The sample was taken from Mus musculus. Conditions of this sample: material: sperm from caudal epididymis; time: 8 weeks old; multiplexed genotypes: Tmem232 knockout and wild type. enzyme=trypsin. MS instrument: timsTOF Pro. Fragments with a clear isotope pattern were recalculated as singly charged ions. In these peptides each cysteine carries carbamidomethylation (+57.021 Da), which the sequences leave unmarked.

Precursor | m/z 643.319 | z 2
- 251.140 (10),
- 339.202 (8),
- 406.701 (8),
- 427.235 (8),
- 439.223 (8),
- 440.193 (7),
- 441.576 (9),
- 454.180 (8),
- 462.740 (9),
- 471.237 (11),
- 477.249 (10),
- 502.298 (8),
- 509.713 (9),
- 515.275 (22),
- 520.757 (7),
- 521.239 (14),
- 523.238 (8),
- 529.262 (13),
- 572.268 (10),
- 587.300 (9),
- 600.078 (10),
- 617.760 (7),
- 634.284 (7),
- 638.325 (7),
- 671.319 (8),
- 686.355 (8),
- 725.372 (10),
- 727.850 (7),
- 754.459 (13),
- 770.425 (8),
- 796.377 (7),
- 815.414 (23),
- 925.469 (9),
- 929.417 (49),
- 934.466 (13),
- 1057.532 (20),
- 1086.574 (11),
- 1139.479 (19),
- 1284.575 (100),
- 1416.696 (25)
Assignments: 572.268 [y5] | 929.417 [y8] | 1057.532 [y9] | 529.262 [y9++] | 815.414 [b7] | 796.377 [y7-H2O] | 520.757 [y9-NH3++] | 339.202 [b3-H2O] | 934.466 [b8-H2O]
Putative IDs:
1. DIKDEITHISD: highly likely
PTMs: none
Elemental formula: C54H88N14O22
Cleavages seen: 4 of 10
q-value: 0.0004
Species: Mus musculus
Observed mass: 1284.623 Da
Residues the ladder does not order: D1-I2, D4-I6, H8-D11